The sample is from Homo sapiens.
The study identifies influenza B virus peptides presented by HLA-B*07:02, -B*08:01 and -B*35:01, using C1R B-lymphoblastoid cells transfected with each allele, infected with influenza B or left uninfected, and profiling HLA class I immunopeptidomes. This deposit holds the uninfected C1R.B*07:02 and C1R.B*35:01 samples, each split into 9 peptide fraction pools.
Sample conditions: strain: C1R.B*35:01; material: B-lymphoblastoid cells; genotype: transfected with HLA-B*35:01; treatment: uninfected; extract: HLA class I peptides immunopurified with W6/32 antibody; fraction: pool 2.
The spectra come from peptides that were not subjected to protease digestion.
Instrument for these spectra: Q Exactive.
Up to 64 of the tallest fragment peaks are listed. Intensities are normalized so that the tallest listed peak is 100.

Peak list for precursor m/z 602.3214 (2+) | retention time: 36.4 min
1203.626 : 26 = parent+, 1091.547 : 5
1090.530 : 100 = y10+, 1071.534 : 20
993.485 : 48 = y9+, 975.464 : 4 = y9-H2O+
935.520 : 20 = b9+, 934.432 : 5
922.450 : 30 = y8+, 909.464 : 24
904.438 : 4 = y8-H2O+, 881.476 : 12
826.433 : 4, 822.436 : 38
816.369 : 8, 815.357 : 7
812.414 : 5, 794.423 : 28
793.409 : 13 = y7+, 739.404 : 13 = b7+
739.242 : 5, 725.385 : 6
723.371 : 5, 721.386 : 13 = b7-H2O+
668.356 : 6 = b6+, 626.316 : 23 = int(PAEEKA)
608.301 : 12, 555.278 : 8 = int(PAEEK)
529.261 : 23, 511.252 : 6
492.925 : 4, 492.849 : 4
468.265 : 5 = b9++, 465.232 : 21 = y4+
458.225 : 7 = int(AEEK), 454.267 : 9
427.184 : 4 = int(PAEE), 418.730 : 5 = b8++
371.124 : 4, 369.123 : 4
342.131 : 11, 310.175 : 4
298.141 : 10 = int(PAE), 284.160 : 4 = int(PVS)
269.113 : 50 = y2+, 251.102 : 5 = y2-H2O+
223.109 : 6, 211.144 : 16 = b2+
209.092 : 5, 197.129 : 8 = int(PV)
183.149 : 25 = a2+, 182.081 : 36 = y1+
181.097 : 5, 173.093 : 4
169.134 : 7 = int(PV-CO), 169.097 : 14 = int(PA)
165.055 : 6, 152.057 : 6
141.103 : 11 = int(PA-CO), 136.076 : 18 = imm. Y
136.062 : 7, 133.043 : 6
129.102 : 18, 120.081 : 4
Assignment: LPAEEKAPVSY
Reliability: near certain, 99%
Modified residues: none
Elemental formula: C55H86N12O18
Intensity explained: 63%
Bonds covered: 9 of 10
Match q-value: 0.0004
Protein: Negative elongation factor B (NELFB, Q8WX92)
Neutral mass: 1202.628 Da